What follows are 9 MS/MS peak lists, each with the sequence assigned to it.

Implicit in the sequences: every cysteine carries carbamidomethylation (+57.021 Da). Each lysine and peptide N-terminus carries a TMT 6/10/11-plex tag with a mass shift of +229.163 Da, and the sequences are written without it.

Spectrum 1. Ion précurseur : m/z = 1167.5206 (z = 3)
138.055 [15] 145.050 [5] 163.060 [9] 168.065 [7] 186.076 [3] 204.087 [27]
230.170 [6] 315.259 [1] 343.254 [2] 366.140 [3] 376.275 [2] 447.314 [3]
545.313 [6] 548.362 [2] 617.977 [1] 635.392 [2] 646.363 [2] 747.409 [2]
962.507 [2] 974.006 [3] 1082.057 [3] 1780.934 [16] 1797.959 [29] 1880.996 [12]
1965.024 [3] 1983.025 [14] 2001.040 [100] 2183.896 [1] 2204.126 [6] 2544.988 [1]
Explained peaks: 138.055 (ox HexNAc fragment); 168.065 (ox HexNAc-2H2O); 186.076 (ox HexNAc-H2O); 204.087 (ox HexNAc); 230.170 (cleaved tag); 315.259 (a1); 343.254 (b1); 366.140 (ox HexHexNAc); 376.275 (y1); 447.314 (y2); 545.313 (b3); 548.362 (y3); 635.392 (y4); 646.363 (b4); 747.409 (b5); 962.507 (b7); 1797.959 (Y0); 2001.040 (Y1); 2204.126 (Y2)
Leading candidate: LSDTTSQSN(HexNAc2Hex8)STAK (prob. 0.90)

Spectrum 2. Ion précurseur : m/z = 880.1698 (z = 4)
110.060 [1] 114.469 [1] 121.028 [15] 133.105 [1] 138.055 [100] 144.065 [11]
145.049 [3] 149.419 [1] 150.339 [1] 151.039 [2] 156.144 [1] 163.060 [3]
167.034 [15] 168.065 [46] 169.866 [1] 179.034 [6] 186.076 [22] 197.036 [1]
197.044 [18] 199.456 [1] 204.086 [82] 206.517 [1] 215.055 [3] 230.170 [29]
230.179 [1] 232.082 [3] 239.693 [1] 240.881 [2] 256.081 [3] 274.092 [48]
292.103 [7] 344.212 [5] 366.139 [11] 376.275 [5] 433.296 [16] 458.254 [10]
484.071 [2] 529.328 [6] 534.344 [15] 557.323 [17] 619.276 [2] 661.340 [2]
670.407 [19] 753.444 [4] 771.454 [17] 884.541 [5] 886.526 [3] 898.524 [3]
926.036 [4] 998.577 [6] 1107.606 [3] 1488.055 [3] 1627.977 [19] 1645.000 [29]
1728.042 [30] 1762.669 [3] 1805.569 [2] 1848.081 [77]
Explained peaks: 138.055 (ox HexNAc fragment); 144.065 (ox HexNAc fragment); 168.065 (ox HexNAc-2H2O); 186.076 (ox HexNAc-H2O); 204.086 (ox HexNAc); 230.170 (cleaved tag); 274.092 (ox NeuAc-H2O); 292.103 (ox NeuAc); 344.212 (b1); 366.139 (ox HexHexNAc); 376.275 (y1); 433.296 (y2); 458.254 (b2); 529.328 (a3); 534.344 (y3); 557.323 (b3); 670.407 (b4); 753.444 (b5-H2O); 771.454 (b5); 884.541 (b6); 998.577 (b7); 1645.000 (Y0); 1848.081 (Y1)
Leading candidate: NNVITLN(HexNAc3Hex6NeuAc1)ITGK (prob. 0.90)

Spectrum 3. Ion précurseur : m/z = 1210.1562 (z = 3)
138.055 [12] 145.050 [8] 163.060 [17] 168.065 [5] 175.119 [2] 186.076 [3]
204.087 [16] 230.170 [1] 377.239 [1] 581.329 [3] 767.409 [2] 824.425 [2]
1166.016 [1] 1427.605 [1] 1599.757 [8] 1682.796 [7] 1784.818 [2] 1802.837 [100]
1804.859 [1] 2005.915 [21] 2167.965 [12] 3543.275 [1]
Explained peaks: 138.055 (ox HexNAc fragment); 168.065 (ox HexNAc-2H2O); 175.119 (y1); 186.076 (ox HexNAc-H2O); 204.087 (ox HexNAc); 230.170 (cleaved tag); 377.239 (b1); 581.329 (b3); 767.409 (b4); 824.425 (b5); 1599.757 (Y0); 1802.837 (Y1); 2005.915 (Y2); 2167.965 (Y3)
Leading candidate: FGFWGPN(HexNAc2Hex10)CTER picked at isotope +2 (prob. 0.90)

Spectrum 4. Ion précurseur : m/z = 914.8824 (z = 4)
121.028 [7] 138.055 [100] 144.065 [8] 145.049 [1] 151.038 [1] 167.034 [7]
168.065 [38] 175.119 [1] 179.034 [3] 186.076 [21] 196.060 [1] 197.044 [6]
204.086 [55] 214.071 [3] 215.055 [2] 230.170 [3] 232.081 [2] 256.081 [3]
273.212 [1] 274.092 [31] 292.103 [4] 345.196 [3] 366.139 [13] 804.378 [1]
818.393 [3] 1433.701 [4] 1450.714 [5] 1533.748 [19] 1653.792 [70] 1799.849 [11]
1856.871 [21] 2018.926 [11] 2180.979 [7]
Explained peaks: 138.055 (ox HexNAc fragment); 144.065 (ox HexNAc fragment); 168.065 (ox HexNAc-2H2O); 175.119 (y1); 186.076 (ox HexNAc-H2O); 204.086 (ox HexNAc); 230.170 (cleaved tag); 274.092 (ox NeuAc-H2O); 292.103 (ox NeuAc); 345.196 (b1); 366.139 (ox HexHexNAc); 804.378 (b5); 1450.714 (Y0); 1653.792 (Y1); 1799.849 (Y1+Fuc); 1856.871 (Y2); 2018.926 (Y3); 2180.979 (Y4)
Leading candidate: DEGLCSANVTR, glycosylated (about 2206 Da of glycan, composition uncertain) (prob. 0.90)

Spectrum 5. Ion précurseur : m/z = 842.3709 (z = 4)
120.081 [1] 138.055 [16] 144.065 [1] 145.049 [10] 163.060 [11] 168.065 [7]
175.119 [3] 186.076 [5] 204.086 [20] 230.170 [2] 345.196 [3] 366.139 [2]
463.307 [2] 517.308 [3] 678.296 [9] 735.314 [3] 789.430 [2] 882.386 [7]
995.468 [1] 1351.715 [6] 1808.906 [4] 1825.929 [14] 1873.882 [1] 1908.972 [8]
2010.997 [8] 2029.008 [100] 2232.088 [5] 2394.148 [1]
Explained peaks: 120.081 (immonium F); 138.055 (ox HexNAc fragment); 144.065 (ox HexNAc fragment); 168.065 (ox HexNAc-2H2O); 175.119 (y1); 186.076 (ox HexNAc-H2O); 204.086 (ox HexNAc); 230.170 (cleaved tag); 345.196 (b1); 366.139 (ox HexHexNAc); 517.308 (y4); 678.296 (b4); 735.314 (b5); 882.386 (b6); 995.468 (b7); 1825.929 (Y0); 2029.008 (Y1); 2232.088 (Y2); 2394.148 (Y3)
Leading candidate: DMSDGFISN(HexNAc2Hex7)LTIQR (prob. 0.90)

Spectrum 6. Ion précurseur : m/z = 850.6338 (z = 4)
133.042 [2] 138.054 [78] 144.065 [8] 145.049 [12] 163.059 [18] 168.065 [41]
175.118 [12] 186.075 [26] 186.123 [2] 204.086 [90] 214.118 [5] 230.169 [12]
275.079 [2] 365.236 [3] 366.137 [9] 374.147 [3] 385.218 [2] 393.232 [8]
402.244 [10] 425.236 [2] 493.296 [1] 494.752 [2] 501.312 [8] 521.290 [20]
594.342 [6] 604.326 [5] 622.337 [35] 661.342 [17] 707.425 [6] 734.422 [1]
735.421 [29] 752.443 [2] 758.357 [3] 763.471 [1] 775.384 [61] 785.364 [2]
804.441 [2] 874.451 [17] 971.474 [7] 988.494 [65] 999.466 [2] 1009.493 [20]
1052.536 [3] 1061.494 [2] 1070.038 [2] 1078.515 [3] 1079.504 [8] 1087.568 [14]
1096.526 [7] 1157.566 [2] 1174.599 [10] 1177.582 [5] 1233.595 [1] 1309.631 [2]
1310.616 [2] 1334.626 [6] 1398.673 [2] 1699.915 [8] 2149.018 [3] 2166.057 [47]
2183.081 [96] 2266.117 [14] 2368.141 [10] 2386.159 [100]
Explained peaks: 133.042 (immonium C(cam)); 138.054 (ox HexNAc fragment); 144.065 (ox HexNAc fragment); 168.065 (ox HexNAc-2H2O); 175.118 (y1); 186.075 (ox HexNAc-H2O); 186.123 (internal VN-CO); 204.086 (ox HexNAc); 214.118 (internal VN); 230.169 (cleaved tag); 275.079 (internal NC); 365.236 (a1); 366.137 (ox HexHexNAc); 374.147 (internal VNC); 385.218 (y3-NH3); 393.232 (b1); 402.244 (y3); 493.296 (a2); 494.752 (y8++); 501.312 (y4); 521.290 (b2); 594.342 (a3); 604.326 (b3-H2O); 622.337 (b3); 661.342 (y5); 707.425 (a4); 735.421 (b4); 758.357 (y6-NH3); 775.384 (y6); 874.451 (y7); 971.474 (y8-NH3); 988.494 (y8); 1009.493 (b6); 1078.515 (b7-H2O); 1079.504 (b7-NH3); 1087.568 (y9); 1096.526 (b7); 1157.566 (y10-NH3); 1174.599 (y10); 1177.582 (b8-H2O); 1309.631 (b9); 1334.626 (y11); 2183.081 (Y0); 2386.159 (Y1)
Leading candidate: YQTLN(HexNAc2Hex5)CSVNVNCVNIR (prob. 0.90)

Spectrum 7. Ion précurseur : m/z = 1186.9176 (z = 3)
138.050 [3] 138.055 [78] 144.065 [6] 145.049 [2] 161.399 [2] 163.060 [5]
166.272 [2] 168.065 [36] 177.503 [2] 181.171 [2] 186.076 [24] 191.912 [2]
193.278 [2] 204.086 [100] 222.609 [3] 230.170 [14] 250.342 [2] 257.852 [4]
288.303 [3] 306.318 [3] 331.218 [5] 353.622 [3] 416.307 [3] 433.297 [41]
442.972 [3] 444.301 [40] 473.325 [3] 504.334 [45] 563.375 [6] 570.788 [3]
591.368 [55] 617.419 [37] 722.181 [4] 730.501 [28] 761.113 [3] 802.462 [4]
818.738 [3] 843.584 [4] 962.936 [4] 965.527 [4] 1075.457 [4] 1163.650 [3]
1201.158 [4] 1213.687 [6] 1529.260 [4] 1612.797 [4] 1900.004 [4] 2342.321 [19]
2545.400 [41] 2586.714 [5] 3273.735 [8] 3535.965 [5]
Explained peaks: 138.055 (ox HexNAc fragment); 144.065 (ox HexNAc fragment); 168.065 (ox HexNAc-2H2O); 186.076 (ox HexNAc-H2O); 204.086 (ox HexNAc); 230.170 (cleaved tag); 331.218 (b1); 416.307 (a2); 433.297 (y2); 444.301 (b2); 504.334 (y3); 563.375 (a3); 591.368 (b3); 617.419 (y4); 730.501 (y5); 802.462 (b5); 843.584 (y6); 965.527 (b6); 1213.687 (y10-NH3); 2342.321 (Y0); 2545.400 (Y1)
Leading candidate: TLFPNYFN(HexNAc2Hex5)GSEIIIAGK (prob. 0.90)

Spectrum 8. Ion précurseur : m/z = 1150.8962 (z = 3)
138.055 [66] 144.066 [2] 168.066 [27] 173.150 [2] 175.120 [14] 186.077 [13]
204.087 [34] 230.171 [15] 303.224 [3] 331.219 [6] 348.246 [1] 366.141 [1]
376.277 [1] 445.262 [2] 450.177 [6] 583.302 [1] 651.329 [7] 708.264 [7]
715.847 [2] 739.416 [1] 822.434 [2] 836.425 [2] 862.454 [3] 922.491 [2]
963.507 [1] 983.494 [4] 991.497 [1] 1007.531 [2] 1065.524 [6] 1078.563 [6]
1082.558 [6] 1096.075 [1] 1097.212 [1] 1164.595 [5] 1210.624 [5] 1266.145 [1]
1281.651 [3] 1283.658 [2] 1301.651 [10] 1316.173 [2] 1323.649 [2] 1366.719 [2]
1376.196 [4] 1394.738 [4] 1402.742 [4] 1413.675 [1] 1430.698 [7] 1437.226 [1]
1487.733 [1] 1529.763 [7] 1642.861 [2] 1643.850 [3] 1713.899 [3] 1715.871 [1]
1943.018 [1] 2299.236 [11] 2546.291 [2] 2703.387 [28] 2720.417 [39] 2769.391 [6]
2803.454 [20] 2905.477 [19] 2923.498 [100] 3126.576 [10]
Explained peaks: 138.055 (ox HexNAc fragment); 144.066 (ox HexNAc fragment); 168.066 (ox HexNAc-2H2O); 175.120 (y1); 186.077 (ox HexNAc-H2O); 204.087 (ox HexNAc); 230.171 (cleaved tag); 303.224 (a1); 331.219 (b1); 366.141 (ox HexHexNAc); 445.262 (b2); 450.177 (y3); 651.329 (y8++); 708.264 (y5); 715.847 (y9++); 862.454 (b6-NH3); 1007.531 (b7); 1065.524 (y6); 1164.595 (y7); 1301.651 (y8); 1402.742 (b11-NH3); 1413.675 (y9-NH3); 1430.698 (y9); 1529.763 (y10); 1642.861 (y11); 1643.850 (y11 iso1); 1713.899 (y12); 2546.291 (b18); 2720.417 (Y0); 2923.498 (Y1); 3126.576 (Y2)
Leading candidate: TN(HexNAc2Hex2)STFVQALVEHVKEECDR (prob. 0.90)

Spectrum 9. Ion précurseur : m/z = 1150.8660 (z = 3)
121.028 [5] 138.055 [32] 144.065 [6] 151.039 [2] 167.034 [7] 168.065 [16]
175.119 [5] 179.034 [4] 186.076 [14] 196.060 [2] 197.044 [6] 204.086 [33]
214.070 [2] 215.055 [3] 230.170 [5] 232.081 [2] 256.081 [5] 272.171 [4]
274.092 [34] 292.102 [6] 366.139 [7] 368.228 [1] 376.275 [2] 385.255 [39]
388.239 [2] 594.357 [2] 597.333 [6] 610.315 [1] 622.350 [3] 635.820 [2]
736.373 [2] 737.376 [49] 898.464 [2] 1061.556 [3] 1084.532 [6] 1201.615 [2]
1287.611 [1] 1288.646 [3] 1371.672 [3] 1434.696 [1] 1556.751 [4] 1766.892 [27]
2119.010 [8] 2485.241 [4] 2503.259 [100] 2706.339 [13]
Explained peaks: 138.055 (ox HexNAc fragment); 144.065 (ox HexNAc fragment); 168.065 (ox HexNAc-2H2O); 175.119 (y1); 186.076 (ox HexNAc-H2O); 204.086 (ox HexNAc); 230.170 (cleaved tag); 274.092 (ox NeuAc-H2O); 292.102 (ox NeuAc); 366.139 (ox HexHexNAc); 368.228 (y3-NH3); 385.255 (y3); 388.239 (b2); 594.357 (a4); 597.333 (y5); 610.315 (b11++); 622.350 (b4); 737.376 (b5); 898.464 (y8); 1061.556 (b9); 1084.532 (y10); 1201.615 (b11-H2O); 1288.646 (b12-H2O); 1371.672 (y13); 1556.751 (y16); 1766.892 (y18); 2119.010 (b20); 2503.259 (Y0); 2706.339 (Y1)
Leading candidate: TGPHDPLGGASSLGEATEPDPLR with O-linked sugar of composition HexNAc1Hex1NeuAc2 (+947.323 Da); the site is not settled (prob. 0.90)

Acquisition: Organism of origin: Homo sapiens. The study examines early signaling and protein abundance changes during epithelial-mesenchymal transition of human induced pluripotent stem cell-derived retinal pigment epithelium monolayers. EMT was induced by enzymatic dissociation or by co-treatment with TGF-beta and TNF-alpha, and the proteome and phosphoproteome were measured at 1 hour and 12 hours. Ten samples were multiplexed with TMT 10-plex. Protease: trypsin. Analysis was carried out on Q Exactive. Fragments with a clear isotope pattern were recalculated as singly charged ions.